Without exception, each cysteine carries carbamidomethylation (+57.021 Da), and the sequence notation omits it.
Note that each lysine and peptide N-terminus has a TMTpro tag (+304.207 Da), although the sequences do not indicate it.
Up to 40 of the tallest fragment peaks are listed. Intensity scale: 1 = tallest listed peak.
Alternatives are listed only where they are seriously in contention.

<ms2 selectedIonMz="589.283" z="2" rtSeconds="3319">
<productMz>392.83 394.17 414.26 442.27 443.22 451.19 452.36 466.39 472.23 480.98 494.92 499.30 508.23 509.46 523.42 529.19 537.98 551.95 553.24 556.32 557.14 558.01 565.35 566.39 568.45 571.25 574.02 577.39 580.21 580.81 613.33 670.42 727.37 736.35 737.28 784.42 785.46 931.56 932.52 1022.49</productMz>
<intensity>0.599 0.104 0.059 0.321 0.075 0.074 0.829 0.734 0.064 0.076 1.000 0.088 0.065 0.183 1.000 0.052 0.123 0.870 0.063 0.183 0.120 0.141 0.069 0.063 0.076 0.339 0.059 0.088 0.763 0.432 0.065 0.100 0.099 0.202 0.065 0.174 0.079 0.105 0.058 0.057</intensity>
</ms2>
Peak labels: [(394.17, "y5"), (451.19, "y6 +G"), (508.23, "y7 +G"), (565.35, "y8 +G"), (736.35, "y11 +GGG"), (442.27, "b1 +H"), (499.30, "b2 +G"), (556.32, "b3 +G"), (613.33, "b4 +G"), (670.42, "b5 +G"), (727.37, "b6 +G"), (784.42, "b7 +G"), (392.83, "b7++"), (931.56, "b8 +F"), (466.39, "b8++"), (494.92, "b9++ +G"), (523.42, "b10++ +G"), (551.95, "b11++ +G"), (414.26, "a1"), (580.21, "precursor-H2O++"), (443.22, "b1 isotope"), (737.28, "y11 isotope"), (785.46, "b7 isotope"), (932.52, "b8 isotope")]
Peptide call: HGGGGGGFGGGG
ID confidence: 0.99
Modified residues: only the fixed ones
Theoretical neutral mass: 1176.5597 Da
Intensity explained: 72%
Bond coverage: 11 of 11
Peptide ends: one end was not made by the enzyme

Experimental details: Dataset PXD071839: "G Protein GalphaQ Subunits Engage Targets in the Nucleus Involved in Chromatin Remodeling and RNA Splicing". Origin (species): Homo sapiens. The sample: strain: HEK293A; material: cells; extract: streptavidin pulldown of biotinylated proteins; multiplexed conditions: Galphaq(Q209L)-TurboID, Galphaq(wild type)-TurboID, TurboID-CaaX control. The digest was prepared with trypsin. MS/MS on Orbitrap Fusion, fragmentation by CID. Low-resolution MS/MS; allow 0.5 m/z on fragment masses.